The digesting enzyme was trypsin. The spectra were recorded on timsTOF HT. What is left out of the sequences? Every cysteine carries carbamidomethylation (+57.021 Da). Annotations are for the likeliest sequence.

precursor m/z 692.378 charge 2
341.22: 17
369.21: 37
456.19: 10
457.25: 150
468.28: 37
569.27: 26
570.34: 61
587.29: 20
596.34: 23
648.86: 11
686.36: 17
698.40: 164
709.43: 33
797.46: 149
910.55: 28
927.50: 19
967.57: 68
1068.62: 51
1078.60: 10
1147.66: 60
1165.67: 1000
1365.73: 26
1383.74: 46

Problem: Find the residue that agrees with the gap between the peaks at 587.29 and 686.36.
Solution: Subtraction gives 99.07, which matches the residue mass of valine (V) (99.07).

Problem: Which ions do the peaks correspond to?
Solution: 341.22 [LVQ internal]; 369.21 [PTGL internal]; 456.19 [b5-H2O]; 457.25 [y4]; 468.28 [PTGLV internal]; 569.27 [b6-H2O]; 570.34 [y5]; 587.29 [b6]; 596.34 [PTGLVQ internal]; 648.86 [y12^2]; 686.36 [b7]; 698.40 [y6]; 797.46 [y7]; 910.55 [y8]; 927.50 [b9]; 967.57 [y9]; 1068.62 [y10]; 1147.66 [y11-H2O]; 1165.67 [y11]; 1383.74 [precursor]

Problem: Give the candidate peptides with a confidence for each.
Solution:
* SMPTGLVQIPNAR | secure

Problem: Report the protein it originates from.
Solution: Virion protein (A0A6M4B7P5, Pseudomonas phage), residues 173 to 185.